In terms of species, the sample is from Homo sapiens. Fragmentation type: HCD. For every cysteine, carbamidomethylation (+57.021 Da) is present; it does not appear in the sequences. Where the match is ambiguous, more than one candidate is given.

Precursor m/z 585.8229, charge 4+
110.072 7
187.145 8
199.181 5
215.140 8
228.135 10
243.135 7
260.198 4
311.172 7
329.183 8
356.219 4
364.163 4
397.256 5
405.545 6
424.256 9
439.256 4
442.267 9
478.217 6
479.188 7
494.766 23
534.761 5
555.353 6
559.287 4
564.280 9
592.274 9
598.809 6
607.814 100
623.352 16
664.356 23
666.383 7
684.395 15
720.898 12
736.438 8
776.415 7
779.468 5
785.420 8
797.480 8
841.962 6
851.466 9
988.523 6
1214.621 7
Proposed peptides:
#1 SKVQ(+0.98)TLLELLPEHDLPEHLK: 55%
#2 SKVQTLLELLPEHDLPEHLK with an M+1 precursor: 35%
Deamidation and a 13C precursor both add about 1 Da.
From protein: Lactosylceramide alpha-2,3-sialyltransferase (ST3GAL5, Q9UNP4)
Position in protein: 169-188
Annotated peaks (best match):
110.072 7 Imm-H
187.145 8 TL-CO internal
199.181 5 ?
215.140 8 TL internal
228.135 10 ?
243.135 7 LE internal
260.198 4 y2
311.172 7 ?
329.183 8 ?
356.219 4 LLE internal
364.163 4 PEH internal
397.256 5 y3
405.545 6 y10+++
424.256 9 ?
439.256 4 ?
442.267 9 ?
478.217 6 ?
479.188 7 PEHD internal
494.766 23 y8++
534.761 5 ?
555.353 6 ?
559.287 4 y9++
564.280 9 ?
592.274 9 PEHDL internal
598.809 6 y10-H2O++
607.814 100 y10++
623.352 16 y5
664.356 23 y11++
666.383 7 ?
684.395 15 ?
720.898 12 y12++
736.438 8 y6
776.415 7 y13-H2O++
779.468 5 ?
785.420 8 y13++
797.480 8 ?
841.962 6 y14++
851.466 9 y7
988.523 6 y8
1214.621 7 y10